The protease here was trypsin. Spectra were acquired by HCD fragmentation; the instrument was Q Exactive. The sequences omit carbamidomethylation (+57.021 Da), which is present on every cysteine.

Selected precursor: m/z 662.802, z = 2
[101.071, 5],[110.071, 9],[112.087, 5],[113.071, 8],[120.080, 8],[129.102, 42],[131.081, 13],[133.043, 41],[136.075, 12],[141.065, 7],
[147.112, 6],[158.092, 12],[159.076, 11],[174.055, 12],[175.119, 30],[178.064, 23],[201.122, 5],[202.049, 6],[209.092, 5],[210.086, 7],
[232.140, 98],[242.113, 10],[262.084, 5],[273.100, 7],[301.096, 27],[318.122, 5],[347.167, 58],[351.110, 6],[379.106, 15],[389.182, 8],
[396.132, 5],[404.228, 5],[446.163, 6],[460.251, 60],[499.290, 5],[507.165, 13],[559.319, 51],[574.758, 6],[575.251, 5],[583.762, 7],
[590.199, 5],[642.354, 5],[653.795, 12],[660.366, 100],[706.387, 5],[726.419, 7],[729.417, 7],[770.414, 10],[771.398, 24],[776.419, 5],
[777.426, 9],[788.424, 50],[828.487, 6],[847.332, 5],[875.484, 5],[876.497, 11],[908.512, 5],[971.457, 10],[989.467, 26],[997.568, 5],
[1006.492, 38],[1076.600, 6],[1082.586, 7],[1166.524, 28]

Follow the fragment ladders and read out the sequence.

With a charge of 2+, the precursor at m/z 662.802 amounts to 1323.589 Da as a neutral molecule.

y series, C-terminal residue first, counted from water plus a proton (19.018):
y1 175.119: +156.101 = R
y2 232.140: +57.021 = G
y3 347.167: +115.027 = D
y4 460.251: +113.084 = L/I
y5 559.319: +99.068 = V
y6 660.366: +101.047 = T
y7 788.424: +128.058 = Q
y? 1006.492: +218.068 = a gap that may be A + M(+15.99), or M + S (this step gives no order)
y? 1166.524: +160.032 = C(+57.02)
MH+ minus the last y ion: 158.07 = a gap that may be A + S, or G + T (this step gives no order)

Combined: (158.07 Da)C(218.068 Da)QTVLDGR. These steps give only the mass of each gap. Mass does not tell L from I, so L stands for either.

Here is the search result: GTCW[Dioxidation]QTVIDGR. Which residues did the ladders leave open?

158.07: GT, 158.069 by calculation
218.068: W[Dioxidation], 218.069 by calculation
The peptide's calculated mass is 1323.588 Da.

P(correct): 0.90
Peak annotations: 101.07 -> imm Q | 112.09 -> imm R-NH3 | 131.08 -> a2 | 133.04 -> imm C(cam) | 141.07 -> b2-H2O | 158.09 -> y1-NH3 | 159.08 -> b2 | 175.12 -> y1 | 201.12 -> internal TV | 232.14 -> y2 | 262.08 -> internal TC | 301.10 -> b3-H2O | 347.17 -> y3 | 351.11 -> internal CW[Dioxidation]-CO | 379.11 -> internal CW[Dioxidation] | 460.25 -> y4 | 507.17 -> internal CW[Dioxidation]Q | 559.32 -> y5 | 574.76 -> y9-H2O^2 | 575.25 -> y9-NH3^2 | 583.76 -> y9^2 | 642.35 -> y6-H2O | 653.80 -> parent-H2O^2 | 660.37 -> y6 | 770.41 -> y7-H2O | 771.40 -> y7-NH3 | 788.42 -> y7 | 847.33 -> b7-H2O | 989.47 -> y8-NH3 | 1006.49 -> y8 | 1166.52 -> y9